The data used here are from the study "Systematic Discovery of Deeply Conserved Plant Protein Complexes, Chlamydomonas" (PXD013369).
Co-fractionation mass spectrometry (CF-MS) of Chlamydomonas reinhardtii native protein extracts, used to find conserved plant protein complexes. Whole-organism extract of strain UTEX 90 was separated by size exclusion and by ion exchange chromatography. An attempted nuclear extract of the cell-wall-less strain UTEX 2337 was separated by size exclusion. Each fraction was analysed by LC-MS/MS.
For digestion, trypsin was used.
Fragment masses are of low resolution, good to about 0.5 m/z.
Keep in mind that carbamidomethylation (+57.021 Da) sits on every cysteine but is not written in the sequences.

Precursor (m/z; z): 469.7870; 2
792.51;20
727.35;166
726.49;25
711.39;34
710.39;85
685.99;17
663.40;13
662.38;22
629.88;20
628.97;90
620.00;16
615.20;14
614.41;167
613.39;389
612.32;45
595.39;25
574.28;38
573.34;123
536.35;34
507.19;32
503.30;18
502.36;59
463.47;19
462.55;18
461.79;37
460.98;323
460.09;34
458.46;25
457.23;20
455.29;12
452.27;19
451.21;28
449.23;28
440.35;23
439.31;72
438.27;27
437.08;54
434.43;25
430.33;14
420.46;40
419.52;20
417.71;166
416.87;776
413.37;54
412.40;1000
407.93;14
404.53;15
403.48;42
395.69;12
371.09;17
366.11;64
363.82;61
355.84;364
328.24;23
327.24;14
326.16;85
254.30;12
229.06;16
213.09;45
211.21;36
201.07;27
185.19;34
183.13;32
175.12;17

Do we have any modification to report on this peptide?
The answer is no.

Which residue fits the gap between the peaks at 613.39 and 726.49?
The observed gap, 113.10, agrees with the residue mass of leucine or isoleucine (L/I), 113.08.

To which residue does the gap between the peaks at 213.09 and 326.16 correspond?
Peak-to-peak difference 113.07; matches leucine or isoleucine (L/I), residue mass 113.08.

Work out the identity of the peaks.
- 185.19: a2+
- 213.09: b2+
- 326.16: b3+
- 412.40: y7++
- 460.98: prec-H2O++
- 613.39: y5+
- 614.41: y5+ 13C
- 726.49: y6+
- 792.51: b7+

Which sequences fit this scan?
DPIPQLKK
Confidence: fairly high

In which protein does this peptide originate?
Pyruvate dehydrogenase E1 component subunit alpha (CHLRE_02g099850v5, A0A2K3E272), residues 383 to 390.